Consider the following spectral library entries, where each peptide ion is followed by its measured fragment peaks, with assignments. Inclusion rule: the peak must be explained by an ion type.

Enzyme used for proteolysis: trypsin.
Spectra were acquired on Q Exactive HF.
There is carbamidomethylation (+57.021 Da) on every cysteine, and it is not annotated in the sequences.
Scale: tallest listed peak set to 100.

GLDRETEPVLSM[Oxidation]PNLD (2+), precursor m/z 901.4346
247.128 5 y2
325.187 51 internal PNL
361.174 4 y3
441.196 30 y4-NH3
458.224 100 y4
472.223 4 internal M[Oxidation]PNL
541.265 4 y5-CH4SO
544.279 7 internal PVLSM[Oxidation]
605.263 6 y5
672.329 4 b6
801.371 58 b7
869.436 11 parent-CH4SO(2+)
969.500 14 a9
997.495 31 b9
1001.497 5 y9
1110.578 39 b10
1179.605 7 b11-H2O
1180.577 13 b11-NH3
1197.612 20 b11
1280.650 37 b12-CH4SO
1344.641 43 b12
1345.644 45 b12 isotope
Estimated probability: 99%

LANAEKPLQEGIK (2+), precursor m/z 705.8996
157.133 21 a2
185.128 26 b2
186.087 23 internal AN
257.125 9 internal ANA
299.171 27 b3
315.127 6 internal NAE
317.216 11 y3
370.207 20 b4
386.165 9 internal ANAE
428.212 6 internal LQEG
446.261 10 y4
468.245 11 internal PLQE
482.224 7 b5-NH3
499.247 9 b5
613.839 8 y11(2+)
638.348 8 internal PLQEGI
784.452 100 y7
912.548 20 y8
1041.589 22 y9
1112.629 12 y10
Estimated probability: 99%

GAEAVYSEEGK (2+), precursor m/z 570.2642
201.086 22 internal AE
204.134 52 y2
258.108 65 b3
315.166 18 y3-H2O
329.146 25 b4
333.178 17 y3
549.250 54 y5
712.313 100 y6
811.387 51 y7
882.418 47 y8
Estimated probability: 99%